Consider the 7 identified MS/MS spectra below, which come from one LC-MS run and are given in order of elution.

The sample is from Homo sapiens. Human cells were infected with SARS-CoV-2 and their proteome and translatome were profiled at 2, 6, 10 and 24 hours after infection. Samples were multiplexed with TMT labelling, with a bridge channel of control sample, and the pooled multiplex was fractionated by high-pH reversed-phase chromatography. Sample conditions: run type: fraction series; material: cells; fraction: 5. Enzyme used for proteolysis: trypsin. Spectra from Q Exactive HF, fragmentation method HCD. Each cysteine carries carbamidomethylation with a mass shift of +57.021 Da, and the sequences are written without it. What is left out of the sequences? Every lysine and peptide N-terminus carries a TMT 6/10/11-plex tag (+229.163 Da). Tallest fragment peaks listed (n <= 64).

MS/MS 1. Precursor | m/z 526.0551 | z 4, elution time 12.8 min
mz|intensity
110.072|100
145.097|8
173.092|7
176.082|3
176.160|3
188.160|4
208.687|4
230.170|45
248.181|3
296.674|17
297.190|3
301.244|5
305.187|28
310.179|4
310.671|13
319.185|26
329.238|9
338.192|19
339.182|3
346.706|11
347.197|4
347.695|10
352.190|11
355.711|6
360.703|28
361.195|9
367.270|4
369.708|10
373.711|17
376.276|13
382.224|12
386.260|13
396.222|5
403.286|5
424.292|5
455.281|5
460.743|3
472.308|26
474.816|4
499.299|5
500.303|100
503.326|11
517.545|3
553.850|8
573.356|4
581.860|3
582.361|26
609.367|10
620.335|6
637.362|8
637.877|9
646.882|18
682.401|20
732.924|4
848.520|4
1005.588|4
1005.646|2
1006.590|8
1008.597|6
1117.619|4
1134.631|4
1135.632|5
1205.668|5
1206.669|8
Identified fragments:
376.276 → y1
367.270 → y2^2
424.292 → y3^2
474.816 → y4^2
1005.646 → y5
503.326 → y5^2
553.850 → y6^2
582.361 → y7^2
646.882 → y8^2
682.401 → y9^2
732.924 → y10^2
329.238 → b1
386.260 → b2
500.303 → b3
637.362 → b4
319.185 → b4^2
369.708 → b5^2
573.356 → y7-H2O^2
637.877 → y8-H2O^2
620.335 → b4-NH3
310.179 → b4-H2O^2
310.671 → b4-NH3^2
360.703 → b5-H2O^2
361.195 → b5-NH3^2
396.222 → b6-H2O^2
460.743 → b7-H2O^2
301.244 → a1
472.308 → a3
609.367 → a4
145.097 → internal TA-CO
173.092 → internal TA
110.072 → imm H
230.170 → whole tag
Putative peptide: VGNHTAEGTGTNKK
Reliability: 99%
Modified residues: only the fixed ones; Matched intensity: 71%; Source protein: Double-stranded RNA-binding protein Staufen homolog 1 (STAU1, O95793); Protein positions: 325-338; Taxon: Homo sapiens; Measured neutral mass: 2100.191 Da

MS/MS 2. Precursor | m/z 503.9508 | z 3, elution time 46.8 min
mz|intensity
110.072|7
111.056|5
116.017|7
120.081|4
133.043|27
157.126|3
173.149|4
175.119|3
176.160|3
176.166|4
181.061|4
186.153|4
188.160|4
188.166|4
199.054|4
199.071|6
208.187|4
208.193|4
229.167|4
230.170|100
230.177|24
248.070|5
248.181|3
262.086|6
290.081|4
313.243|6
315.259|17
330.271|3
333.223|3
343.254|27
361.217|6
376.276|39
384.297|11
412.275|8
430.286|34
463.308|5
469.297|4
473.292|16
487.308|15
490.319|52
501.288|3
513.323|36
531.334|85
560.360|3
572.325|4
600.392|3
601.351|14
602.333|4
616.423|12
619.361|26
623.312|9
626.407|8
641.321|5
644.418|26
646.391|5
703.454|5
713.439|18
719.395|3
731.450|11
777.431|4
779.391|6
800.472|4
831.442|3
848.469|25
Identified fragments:
376.276 → y1
490.319 → y2
619.361 → y3
779.391 → y4
343.254 → b1
430.286 → b2
531.334 → b3
644.418 → b4
731.450 → b5
473.292 → y2-NH3
601.351 → y3-H2O
602.333 → y3-NH3
412.275 → b2-H2O
513.323 → b3-H2O
626.407 → b4-H2O
713.439 → b5-H2O
315.259 → a1
616.423 → a4
703.454 → a5
248.070 → internal SC
262.086 → internal CE-CO
290.081 → internal CE
133.043 → imm C(cam)
230.170 → whole tag
Putative peptide: ISTLSCENK
Reliability: 99%
Modified residues: only the fixed ones; Matched intensity: 72%; Source protein: Interleukin-18 (IL18, Q14116); Protein positions: 107-115; Taxon: Homo sapiens; Measured neutral mass: 1508.831 Da

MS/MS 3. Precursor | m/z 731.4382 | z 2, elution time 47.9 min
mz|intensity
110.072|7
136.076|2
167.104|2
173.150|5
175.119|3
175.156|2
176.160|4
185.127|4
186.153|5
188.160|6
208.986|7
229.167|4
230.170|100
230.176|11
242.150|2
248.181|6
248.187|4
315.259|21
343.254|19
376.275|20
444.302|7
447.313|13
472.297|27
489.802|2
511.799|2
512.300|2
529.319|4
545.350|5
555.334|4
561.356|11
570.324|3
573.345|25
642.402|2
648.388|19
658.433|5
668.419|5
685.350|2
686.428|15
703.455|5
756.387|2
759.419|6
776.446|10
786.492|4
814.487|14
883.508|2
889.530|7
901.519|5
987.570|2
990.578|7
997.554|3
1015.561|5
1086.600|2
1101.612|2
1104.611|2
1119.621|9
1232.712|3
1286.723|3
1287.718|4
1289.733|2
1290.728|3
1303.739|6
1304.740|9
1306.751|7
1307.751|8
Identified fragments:
376.275 → y1
447.313 → y2
561.356 → y3
648.388 → y4
776.446 → y5
889.530 → y6
990.578 → y7
1119.621 → y8
343.254 → b1
472.297 → b2
573.345 → b3
686.428 → b4
814.487 → b5
901.519 → b6
1015.561 → b7
1086.600 → b8
759.419 → y5-NH3
1101.612 → y8-H2O
555.334 → b3-H2O
668.419 → b4-H2O
883.508 → b6-H2O
997.554 → b7-H2O
315.259 → a1
444.302 → a2
545.350 → a3
658.433 → a4
786.492 → a5
987.570 → a7
242.150 → internal LQ
230.170 → whole tag
Putative peptide: IETLQSNAK
Reliability: 99%
Modified residues: only the fixed ones; Matched intensity: 72%; Source protein: GRIP and coiled-coil domain-containing protein 2 (GCC2, Q8IWJ2); Protein positions: 1075-1083; Taxon: Homo sapiens; Measured neutral mass: 1460.862 Da

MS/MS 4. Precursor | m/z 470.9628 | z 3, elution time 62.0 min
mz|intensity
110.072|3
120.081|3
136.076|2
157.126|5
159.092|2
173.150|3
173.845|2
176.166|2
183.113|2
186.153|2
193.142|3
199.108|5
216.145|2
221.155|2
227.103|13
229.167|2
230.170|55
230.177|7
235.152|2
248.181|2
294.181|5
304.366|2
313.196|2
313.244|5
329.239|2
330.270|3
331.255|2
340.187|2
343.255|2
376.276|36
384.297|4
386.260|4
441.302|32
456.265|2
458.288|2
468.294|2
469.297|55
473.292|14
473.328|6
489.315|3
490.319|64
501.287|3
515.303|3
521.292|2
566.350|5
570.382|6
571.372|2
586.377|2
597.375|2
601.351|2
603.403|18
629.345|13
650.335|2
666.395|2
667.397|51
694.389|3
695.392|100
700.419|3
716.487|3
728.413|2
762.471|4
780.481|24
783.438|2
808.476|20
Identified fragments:
376.276 → y1
473.328 → y2
570.382 → y3
329.239 → b1
386.260 → b2
515.303 → b3
629.345 → b4
728.413 → b5
601.351 → a4
700.419 → a5
230.170 → whole tag
Putative peptide: VGENVLPPK
Reliability: 90%
Modified residues: only the fixed ones; Matched intensity: 21%; Source protein: Protein PRRC2C (PRRC2C, Q9Y520); Protein positions: 1527-1535; Taxon: Homo sapiens; Measured neutral mass: 1409.867 Da

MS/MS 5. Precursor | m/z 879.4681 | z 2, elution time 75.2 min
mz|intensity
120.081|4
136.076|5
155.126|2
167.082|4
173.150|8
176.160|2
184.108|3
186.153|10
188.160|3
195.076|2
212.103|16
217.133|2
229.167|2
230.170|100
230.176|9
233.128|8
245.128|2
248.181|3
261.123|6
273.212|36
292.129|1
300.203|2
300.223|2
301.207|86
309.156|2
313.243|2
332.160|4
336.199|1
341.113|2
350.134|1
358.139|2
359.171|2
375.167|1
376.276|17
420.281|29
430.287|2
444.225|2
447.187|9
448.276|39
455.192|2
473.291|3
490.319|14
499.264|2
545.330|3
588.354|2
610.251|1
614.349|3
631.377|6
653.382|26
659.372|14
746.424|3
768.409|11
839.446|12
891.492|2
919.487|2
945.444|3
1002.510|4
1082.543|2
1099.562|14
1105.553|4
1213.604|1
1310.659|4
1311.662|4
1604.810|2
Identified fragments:
376.276 → y1
490.319 → y2
653.382 → y3
768.409 → y4
839.446 → y5
1002.510 → y6
1099.562 → y7
1213.604 → y8
1310.659 → y9
301.207 → b1
448.276 → b2
545.330 → b3
659.372 → b4
919.487 → b6
1105.553 → b8
473.291 → y2-NH3
1082.543 → y7-NH3
273.212 → a1
420.281 → a2
631.377 → a4
891.492 → a6
184.108 → internal PN-CO
212.103 → internal PN
217.133 → internal FP-CO
233.128 → internal PY-CO
245.128 → internal FP
261.123 → internal PY
309.156 → internal PNP
332.160 → internal PYA
350.134 → internal YAD
359.171 → internal FPN
375.167 → internal NPY
447.187 → internal PYAD
610.251 → internal PYADY
120.081 → imm F
136.076 → imm Y
230.170 → whole tag
1311.662 → y9 M+1
Putative peptide: AFPNPYADYNK
Reliability: 99%
Modified residues: only the fixed ones; Matched intensity: 87%; Source protein: Glutathione S-transferase LANCL1 (LANCL1, O43813); Protein positions: 5-15; Taxon: Homo sapiens; Measured neutral mass: 1756.922 Da

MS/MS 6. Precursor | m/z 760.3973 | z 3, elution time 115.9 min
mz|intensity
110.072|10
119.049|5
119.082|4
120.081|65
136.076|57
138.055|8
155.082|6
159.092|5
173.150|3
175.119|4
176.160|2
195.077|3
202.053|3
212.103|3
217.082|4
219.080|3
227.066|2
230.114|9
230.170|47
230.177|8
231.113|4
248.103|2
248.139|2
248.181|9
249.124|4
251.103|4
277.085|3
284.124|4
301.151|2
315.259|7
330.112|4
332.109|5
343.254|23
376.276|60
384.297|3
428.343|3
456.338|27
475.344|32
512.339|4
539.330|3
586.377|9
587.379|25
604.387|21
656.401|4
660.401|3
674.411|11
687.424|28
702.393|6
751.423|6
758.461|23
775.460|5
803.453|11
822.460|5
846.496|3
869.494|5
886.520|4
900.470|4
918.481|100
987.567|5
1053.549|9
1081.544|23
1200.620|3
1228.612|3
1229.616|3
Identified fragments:
376.276 → y1
475.344 → y2
604.387 → y3
751.423 → y4
822.460 → y5
343.254 → b1
456.338 → b2
587.379 → b3
674.411 → b4
803.453 → b5
918.481 → b6
1081.544 → b7
1228.612 → b8
586.377 → y3-H2O
687.424 → y4-CH4SO
758.461 → y5-CH4SO
886.520 → y6-CH4SO
987.567 → y7-CH4SO
656.401 → b4-H2O
900.470 → b6-H2O
315.259 → a1
428.343 → a2
775.460 → a5
1053.549 → a7
1200.620 → a8
212.103 → internal TQ-H2O
217.082 → internal SE
219.080 → internal MS
230.114 → internal TQ
231.113 → internal FT-H2O
249.124 → internal FT
277.085 → internal M[Oxidation]E
301.151 → internal TQA
332.109 → internal SED
120.081 → imm F
136.076 → imm Y
230.170 → whole tag
1229.616 → b8 M+1
Putative peptide: LLMSEDYFTQAM[Oxidation]EVK
Reliability: 99%
Modified residues: oxidation on M12; Matched intensity: 85%; Source protein: Leucine-rich PPR motif-containing protein, mitochondrial (LRPPRC, P42704); Protein positions: 1076-1090; Taxon: Homo sapiens; Measured neutral mass: 2278.170 Da

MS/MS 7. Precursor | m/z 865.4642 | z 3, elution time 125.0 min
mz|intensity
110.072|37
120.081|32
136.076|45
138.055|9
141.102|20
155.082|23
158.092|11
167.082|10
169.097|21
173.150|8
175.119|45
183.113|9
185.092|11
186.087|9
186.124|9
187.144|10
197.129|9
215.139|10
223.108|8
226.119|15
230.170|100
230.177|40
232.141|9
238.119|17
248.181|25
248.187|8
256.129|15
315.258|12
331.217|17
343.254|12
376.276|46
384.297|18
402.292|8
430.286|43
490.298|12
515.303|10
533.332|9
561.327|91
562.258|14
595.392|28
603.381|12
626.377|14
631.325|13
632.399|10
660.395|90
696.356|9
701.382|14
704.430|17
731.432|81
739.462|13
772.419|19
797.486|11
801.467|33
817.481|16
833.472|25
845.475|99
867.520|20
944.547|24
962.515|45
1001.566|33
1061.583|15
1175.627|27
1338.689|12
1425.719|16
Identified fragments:
175.119 → y1
490.298 → y4
603.381 → y5
704.430 → y6
833.472 → y7
962.515 → y8
1061.583 → y9
1175.627 → y10
1338.689 → y11
1425.719 → y12
331.217 → b1
430.286 → b2
561.327 → b3
660.395 → b4
731.432 → b5
845.475 → b6
944.547 → b7
1001.566 → b8
158.092 → y1-NH3
186.124 → y3-H2O^2
402.292 → a2
533.332 → a3
632.399 → a4
817.481 → a6
141.102 → internal PA-CO
155.082 → internal GP
169.097 → internal PA
186.087 → internal AN
187.144 → internal TL-CO
197.129 → internal TL-H2O
215.139 → internal TL
226.119 → internal GPA
238.119 → internal PAS-H2O
256.129 → internal PAS
136.076 → imm Y
230.170 → whole tag
Putative peptide: TVMVANVGPASYNVEETLTTLR
Reliability: 99%
Modified residues: only the fixed ones; Matched intensity: 68%; Source protein: Kinesin-like protein KIF3B (KIF3B, O15066); Protein positions: 311-332; Taxon: Homo sapiens; Measured neutral mass: 2593.371 Da